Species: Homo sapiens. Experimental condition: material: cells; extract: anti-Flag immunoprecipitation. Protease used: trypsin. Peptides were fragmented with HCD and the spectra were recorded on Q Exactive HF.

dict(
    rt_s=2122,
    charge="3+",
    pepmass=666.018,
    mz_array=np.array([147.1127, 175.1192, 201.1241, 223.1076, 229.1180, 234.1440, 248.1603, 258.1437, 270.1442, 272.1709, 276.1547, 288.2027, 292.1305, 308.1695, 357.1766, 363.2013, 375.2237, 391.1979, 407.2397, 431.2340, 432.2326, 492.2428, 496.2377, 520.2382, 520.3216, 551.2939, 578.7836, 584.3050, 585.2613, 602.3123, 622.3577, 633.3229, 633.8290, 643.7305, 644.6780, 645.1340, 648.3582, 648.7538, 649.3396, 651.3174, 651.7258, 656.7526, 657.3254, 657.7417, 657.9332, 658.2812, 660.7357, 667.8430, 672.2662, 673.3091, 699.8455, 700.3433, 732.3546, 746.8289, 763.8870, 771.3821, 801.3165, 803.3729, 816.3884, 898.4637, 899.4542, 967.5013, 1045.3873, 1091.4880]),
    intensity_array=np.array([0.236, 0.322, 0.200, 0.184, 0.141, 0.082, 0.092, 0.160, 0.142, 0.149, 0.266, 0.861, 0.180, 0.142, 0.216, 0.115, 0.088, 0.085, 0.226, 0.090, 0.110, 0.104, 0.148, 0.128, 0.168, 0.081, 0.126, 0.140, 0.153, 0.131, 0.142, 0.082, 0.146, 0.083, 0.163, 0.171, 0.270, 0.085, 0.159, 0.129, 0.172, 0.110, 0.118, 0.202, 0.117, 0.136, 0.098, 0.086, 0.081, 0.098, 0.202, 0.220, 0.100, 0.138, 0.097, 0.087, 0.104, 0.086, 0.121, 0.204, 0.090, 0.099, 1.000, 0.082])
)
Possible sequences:
1) VEQLKPYHAHKEEM(+15.99)IK | 0.99
Modified residues: oxidation on M14
Formula: C89H142N24O26S
Cleavages seen: 7 of 15
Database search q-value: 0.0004
Organism: Homo sapiens
Neutral mass: 1995.032 Da
Peak labels: [(147.11, "y1"), (201.12, "a2"), (229.12, "b2"), (357.18, "b3"), (602.31, "b10++"), (644.68, "p-CH4SO+++"), (651.32, "y10++"), (667.84, "y11-CH4SO++"), (699.85, "y11++"), (700.34, "y11++ M+1"), (763.89, "y12++")]